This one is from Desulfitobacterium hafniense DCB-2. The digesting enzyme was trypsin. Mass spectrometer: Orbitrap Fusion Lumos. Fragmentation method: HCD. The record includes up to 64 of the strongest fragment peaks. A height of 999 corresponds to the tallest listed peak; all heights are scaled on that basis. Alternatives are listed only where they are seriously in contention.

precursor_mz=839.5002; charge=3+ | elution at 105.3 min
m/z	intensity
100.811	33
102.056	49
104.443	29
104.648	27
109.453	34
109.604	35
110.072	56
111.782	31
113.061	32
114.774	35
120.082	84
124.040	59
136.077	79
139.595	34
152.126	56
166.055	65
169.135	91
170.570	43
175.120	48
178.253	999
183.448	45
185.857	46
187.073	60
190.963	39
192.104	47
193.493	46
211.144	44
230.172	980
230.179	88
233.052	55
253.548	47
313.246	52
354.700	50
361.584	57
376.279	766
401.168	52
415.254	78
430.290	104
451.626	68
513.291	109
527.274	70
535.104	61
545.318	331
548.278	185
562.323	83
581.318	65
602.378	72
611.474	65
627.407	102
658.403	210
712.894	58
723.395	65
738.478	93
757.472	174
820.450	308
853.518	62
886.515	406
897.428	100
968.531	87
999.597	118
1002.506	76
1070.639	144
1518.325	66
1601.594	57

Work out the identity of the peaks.
376.279 (y1 +K(+229.16)) | 527.274 (y2 +C(+47.98)) | 723.395 (y4 +PV) | 820.450 (y5 +P) | 430.290 (b2 +(+229.16)-SL) | 545.318 (b3 +D) | 658.403 (b4 +L) | 757.472 (b5 +V) | 886.515 (b6 +E) | 999.597 (b7 +I) | 1070.639 (b8 +A) | 627.407 (PTAK(+229.16) internal) | 102.056 (imm. E) | 230.172 (cleaved tag)

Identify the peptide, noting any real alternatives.
(+229.16)-SLDLVEIAPTAK(+229.16)PPVC(+47.98)K(+229.16)
Posterior probability: 0.90
Other possibilities: nothing close

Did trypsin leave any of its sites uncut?
Zero missed sites.